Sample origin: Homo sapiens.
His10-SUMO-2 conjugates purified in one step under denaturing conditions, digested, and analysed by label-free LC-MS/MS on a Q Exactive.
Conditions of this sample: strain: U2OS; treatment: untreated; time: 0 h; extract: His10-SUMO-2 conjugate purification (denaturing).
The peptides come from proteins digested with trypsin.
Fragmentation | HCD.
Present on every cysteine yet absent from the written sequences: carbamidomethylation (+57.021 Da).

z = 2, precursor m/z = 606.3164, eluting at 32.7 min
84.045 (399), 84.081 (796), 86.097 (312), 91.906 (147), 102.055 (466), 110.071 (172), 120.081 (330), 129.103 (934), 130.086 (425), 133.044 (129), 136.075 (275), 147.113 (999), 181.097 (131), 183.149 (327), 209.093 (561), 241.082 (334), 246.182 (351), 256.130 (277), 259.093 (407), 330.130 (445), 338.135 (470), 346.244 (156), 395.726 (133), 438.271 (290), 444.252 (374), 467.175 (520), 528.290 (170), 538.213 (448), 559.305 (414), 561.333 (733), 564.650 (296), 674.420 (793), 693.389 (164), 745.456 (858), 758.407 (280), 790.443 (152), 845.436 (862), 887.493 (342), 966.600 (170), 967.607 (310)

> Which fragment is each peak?
147.11 -> y1 +K, 346.24 -> y3 +AK, 561.33 -> y5 +SQ, 674.42 -> y6 +L, 745.46 -> y7 +A, 209.09 -> b2 +(-17.03)-QP, 338.14 -> b3 +E, 467.18 -> b4 +E, 538.21 -> b5 +A, 129.10 -> y1-H2O, 130.09 -> y1-NH3, 84.05 -> a1, 181.10 -> a2, 241.08 -> EE-H2O internal, 259.09 -> EE internal, 330.13 -> EEA internal, 84.08 -> imm. K-NH3, 86.10 -> imm. L/I, 102.06 -> imm. E

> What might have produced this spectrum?
(-17.03)-QPEEALSQAKK
Estimated probability: 0.99

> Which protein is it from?
Histone-lysine N-methyltransferase NSD3 (NSD3, Q9BZ95), residues 398 to 408.